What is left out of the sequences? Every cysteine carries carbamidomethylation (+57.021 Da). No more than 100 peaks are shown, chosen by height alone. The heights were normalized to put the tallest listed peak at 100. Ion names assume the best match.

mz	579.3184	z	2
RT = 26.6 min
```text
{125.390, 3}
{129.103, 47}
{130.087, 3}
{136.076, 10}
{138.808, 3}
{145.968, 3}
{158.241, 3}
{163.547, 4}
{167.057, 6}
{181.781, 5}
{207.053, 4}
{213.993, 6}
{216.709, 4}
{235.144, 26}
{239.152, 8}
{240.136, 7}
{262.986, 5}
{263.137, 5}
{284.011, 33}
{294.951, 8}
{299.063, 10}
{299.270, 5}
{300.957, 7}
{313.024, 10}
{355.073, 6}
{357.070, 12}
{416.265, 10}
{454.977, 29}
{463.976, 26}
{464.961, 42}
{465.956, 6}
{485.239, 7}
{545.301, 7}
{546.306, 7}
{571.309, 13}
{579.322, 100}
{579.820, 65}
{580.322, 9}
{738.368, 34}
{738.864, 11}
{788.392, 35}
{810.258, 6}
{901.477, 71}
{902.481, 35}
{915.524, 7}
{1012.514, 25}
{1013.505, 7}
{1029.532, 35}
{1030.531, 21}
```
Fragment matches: 416.265 -> y(3) +LQR, 545.301 -> y(4) +E, 788.392 -> y(6) +NE, 901.477 -> y(7) +L, 1029.532 -> y(8) +Q, 1012.514 -> y(8)-17, 239.152 -> b(2)-18, 240.136 -> b(2)-17, 579.322 -> precursor^2, 485.239 -> internal QLNE, 579.820 -> precursor^2 isotope, 580.322 -> precursor^2 2nd isotope, 902.481 -> y(7) isotope, 1030.531 -> y(8) isotope
What it could be: {"KQLNEELQR": "very strong"}
Modified residues: none | Calculated monoisotopic mass: 1156.6200 Da | Error: +1.9 ppm | Cleavages seen: 5 of 8 | Precursor neutral mass: 1156.622 Da | Order not shown by the fragments: N4-E5, L7-R9

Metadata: This one is from Homo sapiens. Digestion of the proteins employed trypsin. The spectra were recorded with HCD fragmentation.